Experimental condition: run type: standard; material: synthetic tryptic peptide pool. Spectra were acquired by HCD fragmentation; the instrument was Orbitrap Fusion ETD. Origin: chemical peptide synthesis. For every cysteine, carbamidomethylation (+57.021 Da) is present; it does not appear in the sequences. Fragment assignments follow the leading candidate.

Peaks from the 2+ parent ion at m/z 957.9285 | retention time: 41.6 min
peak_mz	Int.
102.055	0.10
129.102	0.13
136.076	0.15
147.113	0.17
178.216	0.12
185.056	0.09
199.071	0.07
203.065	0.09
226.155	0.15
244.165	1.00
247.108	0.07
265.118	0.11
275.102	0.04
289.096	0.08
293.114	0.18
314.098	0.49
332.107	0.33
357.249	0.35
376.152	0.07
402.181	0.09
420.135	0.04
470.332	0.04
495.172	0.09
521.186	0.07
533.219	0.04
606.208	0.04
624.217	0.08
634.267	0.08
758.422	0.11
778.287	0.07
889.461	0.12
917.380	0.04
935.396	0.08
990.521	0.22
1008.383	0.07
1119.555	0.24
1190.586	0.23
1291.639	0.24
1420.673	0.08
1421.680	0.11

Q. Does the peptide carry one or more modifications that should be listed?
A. No modifications to list.

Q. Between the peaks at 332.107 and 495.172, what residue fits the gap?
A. The spacing comes out at 163.065. That corresponds to tyrosine (Y), residue mass 163.063.

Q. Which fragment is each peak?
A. 147.113: y1 +K; 244.165: y2 +P; 357.249: y3 +L; 470.332: y4 +I; 758.422: y6 +CQ; 889.461: y7 +M; 990.521: y8 +T; 1119.555: y9 +E; 1190.586: y10 +A; 1291.639: y11 +T; 1420.673: y12 +E; 203.065: b2 +DS; 332.107: b3 +E; 495.172: b4 +Y; 624.217: b5 +E; 129.102: y1-H2O; 226.155: y2-H2O; 185.056: b2-H2O; 314.098: b3-H2O; 606.208: b5-H2O; 778.287: b7-H2O; 1008.383: b9-H2O; 265.118: internal EY-CO; 275.102: internal EY-H2O; 289.096: internal CQ; 293.114: internal EY; 402.181: internal CQI; 420.135: internal MCQ; 521.186: internal TMCQ; 533.219: internal MCQI; 102.055: E immonium; 136.076: Y immonium; 1421.680: y12 iso1

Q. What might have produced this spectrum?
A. DSEYETAETMCQILPK
Chance of being right: 99%